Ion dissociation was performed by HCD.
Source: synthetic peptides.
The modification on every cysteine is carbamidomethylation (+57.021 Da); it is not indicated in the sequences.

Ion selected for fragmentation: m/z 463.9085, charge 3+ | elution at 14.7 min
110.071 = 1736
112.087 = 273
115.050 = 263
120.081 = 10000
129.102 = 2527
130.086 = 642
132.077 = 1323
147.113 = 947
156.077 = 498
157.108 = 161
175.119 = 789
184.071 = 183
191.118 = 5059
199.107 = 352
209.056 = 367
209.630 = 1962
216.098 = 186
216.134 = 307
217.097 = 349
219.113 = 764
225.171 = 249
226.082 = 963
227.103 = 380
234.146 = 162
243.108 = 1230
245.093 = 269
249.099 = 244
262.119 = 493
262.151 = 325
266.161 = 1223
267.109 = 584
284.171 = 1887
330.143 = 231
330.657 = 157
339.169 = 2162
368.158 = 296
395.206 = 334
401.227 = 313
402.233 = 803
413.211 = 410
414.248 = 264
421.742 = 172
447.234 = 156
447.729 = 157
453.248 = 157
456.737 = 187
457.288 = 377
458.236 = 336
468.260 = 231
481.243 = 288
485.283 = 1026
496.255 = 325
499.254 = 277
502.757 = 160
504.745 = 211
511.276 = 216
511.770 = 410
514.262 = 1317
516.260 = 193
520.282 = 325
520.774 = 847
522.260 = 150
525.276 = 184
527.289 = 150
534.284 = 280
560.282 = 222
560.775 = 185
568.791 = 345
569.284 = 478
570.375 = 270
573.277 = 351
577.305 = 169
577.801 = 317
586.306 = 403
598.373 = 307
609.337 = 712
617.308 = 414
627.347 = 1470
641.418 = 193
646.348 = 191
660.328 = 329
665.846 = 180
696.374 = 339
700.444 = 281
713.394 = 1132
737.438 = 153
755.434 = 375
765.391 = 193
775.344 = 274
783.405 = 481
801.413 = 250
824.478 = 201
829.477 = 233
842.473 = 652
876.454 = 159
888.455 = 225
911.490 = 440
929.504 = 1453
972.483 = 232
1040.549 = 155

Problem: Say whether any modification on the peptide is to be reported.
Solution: Nope.

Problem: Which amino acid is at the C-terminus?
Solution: K = lysine.

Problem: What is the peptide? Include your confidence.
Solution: AFNQSSKLTEHK, 0.99

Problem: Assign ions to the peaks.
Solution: 120.081: imm F; 191.118: a2; 129.102: y1-18; 284.171: y2; 110.071: imm H; 627.347: y5; 929.504: y8; 514.262: y4; 243.108: internal-NQ; 266.161: y2-18; 147.113: y1; 520.774: y9-17^2+; 219.113: b2; 609.337: y5-18; 842.473: y7; 130.086: y1-17; 267.109: internal-EH; 262.119: internal-FN; 911.490: y8-18; 413.211: y3; 586.306: y10^2+; 755.434: y6; 458.236: parent-17^3+; 395.206: y3-18; 496.255: y4-18; 520.282: y9-18^2+; 216.134: internal-SK; 368.158: internal-TEH; 481.243: internal-LTEH; 249.099: internal-EH-18; 330.143: internal-NQS; 456.737: y8-17^2+; 216.098: internal-QS; 421.742: y7^2+; 577.305: y10-18^2+; 876.454: b8; 737.438: y6-18

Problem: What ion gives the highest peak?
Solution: The signal at m/z 120.081 is annotated imm F: the immonium ion of phenylalanine.

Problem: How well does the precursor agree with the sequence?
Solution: The expected m/z is 463.9089, making the error -0.8 ppm.

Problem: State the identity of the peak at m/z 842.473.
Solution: The ion at m/z 842.473 is y7, corresponding to the last 7 residues (SKLTEHK), charge 1+.

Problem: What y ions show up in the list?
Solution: y1, y2, y3, y4, y5, y6, y7, y8 and y10.